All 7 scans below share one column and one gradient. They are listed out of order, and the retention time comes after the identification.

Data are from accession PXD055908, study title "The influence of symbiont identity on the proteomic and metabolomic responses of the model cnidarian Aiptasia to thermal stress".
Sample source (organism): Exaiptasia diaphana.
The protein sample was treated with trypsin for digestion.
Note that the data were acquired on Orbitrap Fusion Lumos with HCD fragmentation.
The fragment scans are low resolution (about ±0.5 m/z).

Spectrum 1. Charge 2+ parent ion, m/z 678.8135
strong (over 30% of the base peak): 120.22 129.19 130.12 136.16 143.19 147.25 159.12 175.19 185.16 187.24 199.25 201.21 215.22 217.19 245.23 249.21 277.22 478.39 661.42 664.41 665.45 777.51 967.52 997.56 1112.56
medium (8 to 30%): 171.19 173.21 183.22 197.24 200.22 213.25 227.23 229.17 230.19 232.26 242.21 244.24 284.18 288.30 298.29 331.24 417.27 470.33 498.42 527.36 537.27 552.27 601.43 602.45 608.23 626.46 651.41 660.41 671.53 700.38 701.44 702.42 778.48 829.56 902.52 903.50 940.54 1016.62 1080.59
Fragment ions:
imm(F) 120.22
imm(Y) 136.16
imm(W) 159.12
y1 175.19
a2 217.19
y2 232.26
b2 245.23
y3 331.24
b4 417.27
y4 478.39
a5 552.27
y5 664.41
y5 isotope 665.45
y6 777.51
y6 isotope 778.48
y7 940.54
y8 997.56
y9 1112.56
Likeliest peptide: DEDGYLWFVGR
Posterior probability: 0.99
RT (min): 67.8

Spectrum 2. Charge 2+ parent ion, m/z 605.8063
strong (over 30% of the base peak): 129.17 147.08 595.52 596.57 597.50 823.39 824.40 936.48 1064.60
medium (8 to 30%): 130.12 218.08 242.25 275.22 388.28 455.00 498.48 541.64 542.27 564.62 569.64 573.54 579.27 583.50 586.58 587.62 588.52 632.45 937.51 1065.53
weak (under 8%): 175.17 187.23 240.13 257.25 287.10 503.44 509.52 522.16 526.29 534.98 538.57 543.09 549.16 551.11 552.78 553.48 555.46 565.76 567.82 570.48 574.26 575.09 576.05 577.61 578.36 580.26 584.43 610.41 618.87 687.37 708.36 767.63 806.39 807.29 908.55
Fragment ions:
a1 129.17
y1 147.08
y2-18 257.25
y2 275.22
y3 388.28
y4 503.44
b5 579.27
b5 isotope 580.26
p-18(2+) 596.57
y5 632.45
b6 708.36
b7-17 806.39
b7 823.39
b7 isotope 824.40
b8 936.48
b8 isotope 937.51
b9 1064.60
b9 isotope 1065.53
Likeliest peptide: RGYSDEDIKK
Posterior probability: 0.99
RT (min): 11.4

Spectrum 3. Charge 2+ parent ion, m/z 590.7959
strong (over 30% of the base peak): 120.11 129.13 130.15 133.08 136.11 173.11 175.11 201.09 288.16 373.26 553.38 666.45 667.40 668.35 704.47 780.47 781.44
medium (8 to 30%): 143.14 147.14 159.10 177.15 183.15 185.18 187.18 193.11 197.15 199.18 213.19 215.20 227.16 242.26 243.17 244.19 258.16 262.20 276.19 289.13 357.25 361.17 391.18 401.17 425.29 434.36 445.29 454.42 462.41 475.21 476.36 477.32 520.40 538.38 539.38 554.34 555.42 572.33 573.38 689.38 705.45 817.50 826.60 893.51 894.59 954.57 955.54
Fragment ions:
imm(Y) 136.11
b2 173.11
y1 175.11
b3 or y2 288.16
a4 373.26
b4 401.17
y4 538.38
y5 667.40
y5 isotope 668.35
y6 780.47
y6 isotope 781.44
y7 893.51
Likeliest peptide: DGDLIESYIR
Posterior probability: 0.99
RT (min): 55.7

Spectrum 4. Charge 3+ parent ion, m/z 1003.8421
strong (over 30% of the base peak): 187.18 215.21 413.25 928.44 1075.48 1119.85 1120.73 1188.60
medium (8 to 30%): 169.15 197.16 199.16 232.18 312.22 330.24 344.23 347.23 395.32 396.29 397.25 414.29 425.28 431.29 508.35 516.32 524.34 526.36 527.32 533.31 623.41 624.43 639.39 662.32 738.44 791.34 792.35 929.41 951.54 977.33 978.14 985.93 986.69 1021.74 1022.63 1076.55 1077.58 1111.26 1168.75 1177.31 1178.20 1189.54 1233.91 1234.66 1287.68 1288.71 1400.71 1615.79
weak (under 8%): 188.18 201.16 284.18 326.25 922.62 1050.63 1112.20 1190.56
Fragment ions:
a2 187.18
b2-18 197.16
b2 215.21
y2 232.18
b3-18 326.25
y3-17 330.24
b3 344.23
y3 347.23
y7(2+) 396.29
b4-18 413.25
b4-18 isotope 414.29
b4 431.29
y5-17 or a5 516.32
b5-18 526.36
b5-18 isotope 527.32
y5 533.31
b6-18 639.39
y6 662.32
y7 791.34
y7 isotope 792.35
y8 928.44
y8 isotope 929.41
y17(2+) 985.93
y18(2+) 1021.74
y9 1075.48
y9 isotope 1076.55
y20(2+) 1119.85
y21(2+) 1177.31
y10 1188.60
y10 isotope 1189.54
y22(2+) 1233.91
y11 1287.68
y11 isotope 1288.71
y12 1400.71
y14 1615.79
Likeliest peptide: TIESILDPVAQQVSQLVIFHEEGEDGR
Posterior probability: 0.99
RT (min): 83.3

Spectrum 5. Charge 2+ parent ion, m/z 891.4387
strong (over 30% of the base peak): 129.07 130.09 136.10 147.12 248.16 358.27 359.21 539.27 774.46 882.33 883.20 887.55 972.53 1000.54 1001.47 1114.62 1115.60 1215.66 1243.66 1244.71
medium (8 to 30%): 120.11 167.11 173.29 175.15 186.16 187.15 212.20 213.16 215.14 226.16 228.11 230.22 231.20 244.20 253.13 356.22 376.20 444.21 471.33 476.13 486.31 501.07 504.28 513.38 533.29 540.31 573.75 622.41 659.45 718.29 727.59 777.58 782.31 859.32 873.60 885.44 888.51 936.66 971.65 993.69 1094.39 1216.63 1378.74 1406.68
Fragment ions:
y1-18 129.07
imm(Y) 136.10
y1 147.12
y2-18 230.22
y2 248.16
b2-17 253.13
y3-18 358.27
y3-17 359.21
y3 376.20
b7(2+) 444.21
b4-17 513.38
y4 539.27
b10(2+) 622.41
b5 659.45
b6 774.46
y6 782.31
p-18(2+) 882.33
b7 887.55
b7 isotope 888.51
b8 1000.54
b8 isotope 1001.47
b9 1114.62
b9 isotope 1115.60
b10 1243.66
b10 isotope 1244.71
b11 1406.68
Likeliest peptide: LREMEDLLNEYQTK
Posterior probability: 0.99
RT (min): 49.0

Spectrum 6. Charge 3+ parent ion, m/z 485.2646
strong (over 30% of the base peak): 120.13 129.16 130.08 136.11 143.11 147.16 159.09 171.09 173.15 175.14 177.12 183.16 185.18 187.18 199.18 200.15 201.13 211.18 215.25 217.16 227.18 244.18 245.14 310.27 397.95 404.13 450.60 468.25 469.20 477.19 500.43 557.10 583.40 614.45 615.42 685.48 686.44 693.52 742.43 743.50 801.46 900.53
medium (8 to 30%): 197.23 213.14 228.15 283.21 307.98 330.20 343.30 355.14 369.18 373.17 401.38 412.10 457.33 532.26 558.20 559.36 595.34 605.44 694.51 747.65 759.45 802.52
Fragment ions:
imm(W) 159.09
y1 175.14
a2 217.16
y7(2+) 401.38
y11(3+) 404.13
y4 457.33
y9(2+) 500.43
y10(2+) 557.10
y11(2+) 605.44
y6 615.42
y7 801.46
y7 isotope 802.52
y8 900.53
Likeliest peptide: DEPLVVWGTGKPR
Posterior probability: 0.99
RT (min): 40.2

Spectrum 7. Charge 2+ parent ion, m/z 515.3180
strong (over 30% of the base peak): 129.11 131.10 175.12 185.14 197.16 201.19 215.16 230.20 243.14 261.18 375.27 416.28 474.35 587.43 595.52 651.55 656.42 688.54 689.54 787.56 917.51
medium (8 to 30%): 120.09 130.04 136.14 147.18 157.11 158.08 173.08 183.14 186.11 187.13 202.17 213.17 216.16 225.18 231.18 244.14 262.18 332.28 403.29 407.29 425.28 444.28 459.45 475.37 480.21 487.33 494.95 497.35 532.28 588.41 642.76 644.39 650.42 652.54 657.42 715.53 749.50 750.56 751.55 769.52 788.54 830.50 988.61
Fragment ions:
y1-18 157.11
y1 175.12
a2 215.16
b2-18 225.18
b2 243.14
y2 262.18
y3 375.27
b4-18 425.28
y4 474.35
y4 isotope 475.37
y5 587.43
y5 isotope 588.41
y6 688.54
y6 isotope 689.54
b7-18 750.56
y7-18 769.52
y7 787.56
y7 isotope 788.54
Likeliest peptide: ELVTIVISR
Posterior probability: 0.99
RT (min): 46.0